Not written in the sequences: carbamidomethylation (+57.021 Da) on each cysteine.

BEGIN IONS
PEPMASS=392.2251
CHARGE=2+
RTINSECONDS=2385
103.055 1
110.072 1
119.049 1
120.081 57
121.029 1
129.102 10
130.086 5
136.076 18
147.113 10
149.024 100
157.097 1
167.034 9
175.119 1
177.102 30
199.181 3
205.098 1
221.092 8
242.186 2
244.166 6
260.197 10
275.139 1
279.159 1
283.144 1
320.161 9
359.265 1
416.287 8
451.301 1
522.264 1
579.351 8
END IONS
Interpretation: GFYGVIK, probability 0.50; or GFYGVLK, probability 0.50
Mass alone cannot separate the I and L versions.
Peak annotations for the first candidate: 147.113 = y1 | 260.197 = y2 | 359.265 = y3 | 416.287 = y4 | 579.351 = y5 | 205.098 = b2 | 129.102 = y1-H2O | 130.086 = y1-NH3 | 242.186 = y2-H2O | 177.102 = a2 | 157.097 = internal GV | 221.092 = internal YG | 320.161 = internal YGV | 120.081 = imm. F | 136.076 = imm. Y

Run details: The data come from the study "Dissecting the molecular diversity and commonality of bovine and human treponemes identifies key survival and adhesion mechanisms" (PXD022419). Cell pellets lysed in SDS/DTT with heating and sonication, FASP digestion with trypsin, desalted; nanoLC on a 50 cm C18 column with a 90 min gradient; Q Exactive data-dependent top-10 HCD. The sample: organism: Treponema pedis; material: cell pellet. Protease used: trypsin. Analysis was carried out on Q Exactive.